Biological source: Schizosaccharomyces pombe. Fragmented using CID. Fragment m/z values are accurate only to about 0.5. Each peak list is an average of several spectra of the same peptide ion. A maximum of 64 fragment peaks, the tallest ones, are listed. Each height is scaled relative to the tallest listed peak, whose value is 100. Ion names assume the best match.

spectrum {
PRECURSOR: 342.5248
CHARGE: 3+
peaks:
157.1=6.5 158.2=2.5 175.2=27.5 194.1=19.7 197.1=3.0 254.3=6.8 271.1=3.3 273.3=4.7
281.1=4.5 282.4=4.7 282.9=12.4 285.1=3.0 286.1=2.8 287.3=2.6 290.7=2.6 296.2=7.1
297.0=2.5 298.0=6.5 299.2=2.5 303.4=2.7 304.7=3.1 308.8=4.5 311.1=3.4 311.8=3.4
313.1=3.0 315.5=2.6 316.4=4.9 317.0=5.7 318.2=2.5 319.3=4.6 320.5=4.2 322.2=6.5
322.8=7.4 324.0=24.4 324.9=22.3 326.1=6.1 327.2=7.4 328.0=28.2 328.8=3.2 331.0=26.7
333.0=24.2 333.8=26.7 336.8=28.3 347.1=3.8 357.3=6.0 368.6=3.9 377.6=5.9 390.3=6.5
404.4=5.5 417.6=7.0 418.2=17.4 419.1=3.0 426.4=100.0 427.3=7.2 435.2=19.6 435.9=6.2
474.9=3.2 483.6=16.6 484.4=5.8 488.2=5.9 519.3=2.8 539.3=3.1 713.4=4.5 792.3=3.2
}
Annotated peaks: y1 (175.2), y3 (347.1), y4 (418.2), y5 (519.3), y7 (713.4), y8^2 (435.2), b2 (313.1), b8^2 (426.4), parent-H2O^3 (336.8), y4 isotope (419.1)
Proposed peptide: RRPPTAGDR 0.99
Elemental formula: C41H72N18O13; Intensity explained: 34%; Bonds covered: 6 of 8; Protein match: Myosin-1 (myo1, Q9Y7Z8); Protein's organism: Schizosaccharomyces pombe; Residues the ladder does not order: G7-D8